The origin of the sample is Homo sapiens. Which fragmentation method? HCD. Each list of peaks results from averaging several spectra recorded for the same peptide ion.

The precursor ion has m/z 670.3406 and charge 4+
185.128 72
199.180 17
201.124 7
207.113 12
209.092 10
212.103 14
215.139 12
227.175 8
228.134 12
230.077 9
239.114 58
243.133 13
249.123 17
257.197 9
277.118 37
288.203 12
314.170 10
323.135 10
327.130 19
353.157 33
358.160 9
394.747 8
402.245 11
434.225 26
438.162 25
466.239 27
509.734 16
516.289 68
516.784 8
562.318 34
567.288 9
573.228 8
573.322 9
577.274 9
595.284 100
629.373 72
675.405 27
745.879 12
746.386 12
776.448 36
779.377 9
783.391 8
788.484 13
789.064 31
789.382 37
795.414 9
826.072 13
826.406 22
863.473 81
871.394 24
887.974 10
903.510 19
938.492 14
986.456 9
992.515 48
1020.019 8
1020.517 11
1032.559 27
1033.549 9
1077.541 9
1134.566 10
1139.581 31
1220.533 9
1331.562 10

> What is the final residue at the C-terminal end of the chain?
Threonine, symbol T.

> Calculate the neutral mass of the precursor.
The expression (m/z − 1.00728) × 4 evaluates to 2677.333 Da.

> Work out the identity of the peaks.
[(185.128, "b2"), (314.170, "b3"), (327.130, "PND internal"), (358.160, "IED internal"), (394.747, "y7^2"), (434.225, "y4"), (516.784, "y9^2"), (562.318, "y5"), (573.322, "y10^2"), (675.405, "y6"), (745.879, "y13^2"), (746.386, "y13^2 M+1"), (788.484, "y7"), (789.064, "y21^3"), (795.414, "y14^2"), (887.974, "y16^2"), (903.510, "y8"), (938.492, "y17^2"), (1020.019, "y18^2"), (1020.517, "y18^2 M+1"), (1032.559, "y9"), (1033.549, "y9 M+1"), (1077.541, "y19^2"), (1134.566, "y20^2")]

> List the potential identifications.
1. AIEPNDYTGKVSEEIEDIIKKGET | firm, 99%